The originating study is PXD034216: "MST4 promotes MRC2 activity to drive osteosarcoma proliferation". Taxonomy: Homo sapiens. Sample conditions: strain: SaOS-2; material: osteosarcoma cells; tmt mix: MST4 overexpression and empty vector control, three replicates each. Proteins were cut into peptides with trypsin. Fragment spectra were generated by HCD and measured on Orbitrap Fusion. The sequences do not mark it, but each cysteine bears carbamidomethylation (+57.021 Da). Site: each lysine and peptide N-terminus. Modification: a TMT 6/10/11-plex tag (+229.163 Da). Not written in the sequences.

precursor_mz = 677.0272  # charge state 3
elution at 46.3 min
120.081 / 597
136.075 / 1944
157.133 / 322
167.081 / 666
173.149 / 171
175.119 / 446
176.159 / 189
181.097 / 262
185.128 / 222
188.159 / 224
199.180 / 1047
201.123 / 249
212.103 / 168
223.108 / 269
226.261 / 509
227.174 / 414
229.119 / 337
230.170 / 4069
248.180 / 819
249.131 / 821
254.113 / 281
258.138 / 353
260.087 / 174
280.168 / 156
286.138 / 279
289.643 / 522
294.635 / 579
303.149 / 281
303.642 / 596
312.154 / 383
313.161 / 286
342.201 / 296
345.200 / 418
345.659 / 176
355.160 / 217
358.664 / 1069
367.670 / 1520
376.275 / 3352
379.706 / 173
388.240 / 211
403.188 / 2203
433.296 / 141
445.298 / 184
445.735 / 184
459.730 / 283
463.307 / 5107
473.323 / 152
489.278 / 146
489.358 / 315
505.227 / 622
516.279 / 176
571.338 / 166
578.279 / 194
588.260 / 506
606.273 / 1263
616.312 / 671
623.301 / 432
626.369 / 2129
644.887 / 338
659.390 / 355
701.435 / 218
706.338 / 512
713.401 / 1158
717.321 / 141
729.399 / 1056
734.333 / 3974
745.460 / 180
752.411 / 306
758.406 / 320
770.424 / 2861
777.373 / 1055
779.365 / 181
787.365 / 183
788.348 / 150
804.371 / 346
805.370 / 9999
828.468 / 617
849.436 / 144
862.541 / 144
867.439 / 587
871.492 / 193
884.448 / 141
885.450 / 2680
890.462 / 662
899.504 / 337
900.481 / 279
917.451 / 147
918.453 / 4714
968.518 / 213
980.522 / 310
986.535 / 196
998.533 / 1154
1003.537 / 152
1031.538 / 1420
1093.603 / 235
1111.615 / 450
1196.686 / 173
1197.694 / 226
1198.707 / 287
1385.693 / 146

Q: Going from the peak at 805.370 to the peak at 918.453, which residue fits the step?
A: The gap comes to 113.083. The residue that fits is leucine or isoleucine (L/I), residue mass 113.084.

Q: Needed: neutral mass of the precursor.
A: 2028.060 Da, calculated as (m/z − 1.00728) × 3.

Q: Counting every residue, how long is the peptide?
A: Its length is 14 residues.

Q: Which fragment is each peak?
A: y1 +K at 376.275; y2 +S at 463.307; y3 +Y at 626.369; y4 +S at 713.401; y5 +G at 770.424; y6 +D at 885.450; y7 +L at 998.533; y8 +L at 1111.615; b1 +D at 345.200; b2 +C at 505.227; b3 +T at 606.273; b4 +Q at 734.333; b5 +A at 805.370; b6 +I at 918.453; b7 +L at 1031.538; y2-18 at 445.298; y5-18 at 752.411; y6-18 at 867.439; y7-18 at 980.522; y8-18 at 1093.603; b3-18 at 588.260; b5-18 at 787.365; b5-17 at 788.348; b11-18 at 1385.693; a3 at 578.279; a4 at 706.338; a5 at 777.373; a6 at 890.462; a7 at 1003.537; internal-AI-28 at 157.133; internal-AI at 185.128; internal-IL-28 at 199.180; internal-LD-28 at 201.123; internal-IL at 227.174; internal-LD at 229.119; internal-DGS at 260.087; internal-LDG at 286.138; internal-LLD at 342.201; Imm-Y at 136.075; intact tag at 230.170

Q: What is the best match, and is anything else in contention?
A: DCTQAILLDGSYSK
Conf.: 99%

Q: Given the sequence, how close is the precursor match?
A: The error is -0.3 ppm, given a calculated m/z of 677.0274.

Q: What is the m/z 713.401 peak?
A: The peak at m/z 713.401 is assigned to y4, which represents the last 4 residues (SYSK), charge 1+.

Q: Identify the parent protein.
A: RNA polymerase II-associated protein 3 (RPAP3, Q9H6T3), residues 338 to 351.